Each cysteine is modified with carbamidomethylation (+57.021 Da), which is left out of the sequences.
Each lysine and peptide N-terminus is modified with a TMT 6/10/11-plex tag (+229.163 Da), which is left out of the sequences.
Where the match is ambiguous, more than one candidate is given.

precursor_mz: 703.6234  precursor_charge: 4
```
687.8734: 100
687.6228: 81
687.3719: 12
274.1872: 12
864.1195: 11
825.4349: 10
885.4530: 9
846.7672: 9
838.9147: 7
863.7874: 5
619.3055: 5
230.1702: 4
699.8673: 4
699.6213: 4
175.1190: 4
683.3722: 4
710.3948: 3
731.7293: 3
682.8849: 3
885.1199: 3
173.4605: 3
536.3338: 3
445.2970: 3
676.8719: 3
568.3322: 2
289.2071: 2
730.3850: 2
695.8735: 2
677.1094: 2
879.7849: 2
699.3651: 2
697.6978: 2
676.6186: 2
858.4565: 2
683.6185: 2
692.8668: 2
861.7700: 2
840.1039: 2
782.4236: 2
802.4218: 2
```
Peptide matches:
1. SM(ox)VNTKPEKTEEDSEEVR: weak
Ions assigned:
precursor-CH4SO 4+ 13C	687.8734
precursor-CH4SO 4+	687.6228
y2	274.1872
b16 3+	846.7672
y12 2+	838.9147
y5	619.3055
cleaved tag	230.1702
precursor-NH3 4+ 13C2	699.8673
precursor-NH3 4+ 13C	699.6213
y1	175.1190
b13 3+	731.7293
b6 2+	568.3322
a1	289.2071
b17 3+	879.7849
precursor-NH3 4+	699.3651

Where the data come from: Species: Homo sapiens. Conditions of this sample: material: sperm from semen; clinical group: normal. The sample was digested using trypsin. How were the spectra acquired? On Orbitrap Fusion, using HCD.